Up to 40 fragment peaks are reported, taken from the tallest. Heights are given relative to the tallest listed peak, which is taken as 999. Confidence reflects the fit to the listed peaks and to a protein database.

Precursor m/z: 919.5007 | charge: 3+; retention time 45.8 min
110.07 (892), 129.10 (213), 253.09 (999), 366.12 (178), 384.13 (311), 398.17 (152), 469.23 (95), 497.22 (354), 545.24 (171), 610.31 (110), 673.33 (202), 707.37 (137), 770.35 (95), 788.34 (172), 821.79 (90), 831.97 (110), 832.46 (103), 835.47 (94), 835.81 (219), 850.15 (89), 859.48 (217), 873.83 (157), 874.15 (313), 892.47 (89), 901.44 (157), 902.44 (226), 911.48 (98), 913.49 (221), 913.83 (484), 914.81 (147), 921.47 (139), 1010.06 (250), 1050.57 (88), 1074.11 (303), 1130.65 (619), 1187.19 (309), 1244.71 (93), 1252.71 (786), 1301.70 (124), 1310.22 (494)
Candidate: HDMILKNIEKIKRPRSSNAETLY
Assignment confidence: fairly high
Alternatives: none
Modified residues: none
Formula: C120H202N36O36S
Calculated mass: 2755.4803 Da
Intensity explained: 69%
Protein's organism: Homo sapiens
Order not shown by the fragments: N7-E9, K10-Y23
Identified fragments:
ion	m/z
imm H	110.07
b2	253.09
b3-H2O	366.12
b3	384.13
a4	469.23
b4	497.22
b5	610.31
y14++	831.97
y21+++	835.47
y21+++ iso1	835.81
prec-H2O+++	913.49
prec-NH3+++	913.83
y17++	1010.06
y18++	1074.11
y19++	1130.65
y20++	1187.19
y21++	1252.71
y22-NH3++	1301.70
y22++	1310.22

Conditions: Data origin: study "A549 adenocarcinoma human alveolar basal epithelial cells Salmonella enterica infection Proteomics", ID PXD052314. The study covers Escherichia coli and Homo sapiens. A549 cells infected with Salmonella enterica; MAPP proteasome-peptide isolation, proteasome pull-down and whole-cell extract; trypsin digestion for shotgun; label-free LC-MS/MS on Orbitrap Exploris 480. Conditions of this sample: strain: A549; material: cells. These are peptides measured without any protease digest. The measurements used Orbitrap Exploris 480 as the mass spectrometer and HCD for fragmentation.